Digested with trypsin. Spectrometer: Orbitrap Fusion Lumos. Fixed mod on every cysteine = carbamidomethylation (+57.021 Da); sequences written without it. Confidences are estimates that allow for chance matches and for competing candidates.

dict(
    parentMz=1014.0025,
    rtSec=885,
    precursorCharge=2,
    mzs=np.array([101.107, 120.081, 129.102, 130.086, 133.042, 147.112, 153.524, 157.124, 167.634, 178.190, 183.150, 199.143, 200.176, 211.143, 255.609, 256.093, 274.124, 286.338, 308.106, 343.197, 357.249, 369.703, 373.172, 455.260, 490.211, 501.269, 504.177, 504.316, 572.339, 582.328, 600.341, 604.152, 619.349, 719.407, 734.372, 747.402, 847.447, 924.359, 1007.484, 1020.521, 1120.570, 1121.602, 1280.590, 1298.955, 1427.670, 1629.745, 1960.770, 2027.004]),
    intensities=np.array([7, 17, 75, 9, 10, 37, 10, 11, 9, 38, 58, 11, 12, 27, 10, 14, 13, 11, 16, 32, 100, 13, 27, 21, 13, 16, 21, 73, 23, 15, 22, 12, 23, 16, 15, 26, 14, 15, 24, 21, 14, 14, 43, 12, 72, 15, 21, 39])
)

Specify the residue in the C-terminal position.
K (lysine).

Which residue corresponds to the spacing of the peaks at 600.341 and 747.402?
Observed 147.061, residue mass 147.068, matched to phenylalanine (F).

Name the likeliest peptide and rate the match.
{"KVDSAVFCLCLDDFPIK": "99%"}

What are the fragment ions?
101.107 a1
120.081 Imm-F
129.102 y1-H2O
130.086 y1-NH3
133.042 Imm-C(cam)
147.112 y1
200.176 a2
211.143 b2-NH3
274.124 int(CL)
308.106 int(FC)
343.197 b3
357.249 y3
373.172 int(VDSA)
501.269 b5
504.177 int(CLDD)
504.316 y4
572.339 a6
582.328 b6-H2O
600.341 b6
619.349 y5
719.407 a7
734.372 y6
747.402 b7
847.447 y7
1007.484 y8
1020.521 b9
1120.570 y9
1280.590 y10
1427.670 y11
2027.004 parent

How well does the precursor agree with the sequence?
The calculated value is m/z 1014.0025, and the resulting error is 0.0 ppm.